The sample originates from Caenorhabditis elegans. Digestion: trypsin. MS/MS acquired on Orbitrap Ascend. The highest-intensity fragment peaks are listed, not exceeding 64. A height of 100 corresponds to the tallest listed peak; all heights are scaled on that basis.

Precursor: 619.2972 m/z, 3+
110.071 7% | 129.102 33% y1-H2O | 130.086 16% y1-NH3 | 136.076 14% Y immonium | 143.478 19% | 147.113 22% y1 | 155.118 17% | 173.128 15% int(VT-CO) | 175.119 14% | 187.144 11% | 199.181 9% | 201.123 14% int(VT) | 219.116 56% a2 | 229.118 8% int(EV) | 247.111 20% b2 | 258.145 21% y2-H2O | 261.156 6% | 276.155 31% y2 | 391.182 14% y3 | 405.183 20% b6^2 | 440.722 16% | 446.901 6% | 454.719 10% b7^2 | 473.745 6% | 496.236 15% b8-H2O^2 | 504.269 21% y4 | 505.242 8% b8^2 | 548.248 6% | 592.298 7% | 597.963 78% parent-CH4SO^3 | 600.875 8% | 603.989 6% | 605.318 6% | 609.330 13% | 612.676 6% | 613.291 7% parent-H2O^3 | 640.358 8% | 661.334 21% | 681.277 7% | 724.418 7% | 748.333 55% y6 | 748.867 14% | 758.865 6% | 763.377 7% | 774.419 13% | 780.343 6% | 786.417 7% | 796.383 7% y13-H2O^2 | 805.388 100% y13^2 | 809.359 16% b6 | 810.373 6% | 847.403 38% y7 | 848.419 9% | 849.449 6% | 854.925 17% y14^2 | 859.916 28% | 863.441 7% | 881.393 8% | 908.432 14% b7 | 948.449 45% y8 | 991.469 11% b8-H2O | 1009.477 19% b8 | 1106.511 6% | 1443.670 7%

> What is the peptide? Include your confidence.
- M[+15.9949]VNYREVTVEDLDEK | confident, 99%

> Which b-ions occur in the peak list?
b2, b6, b7 and b8.

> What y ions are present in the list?
y1, y2, y3, y4, y6, y7, y8, y13 and y14.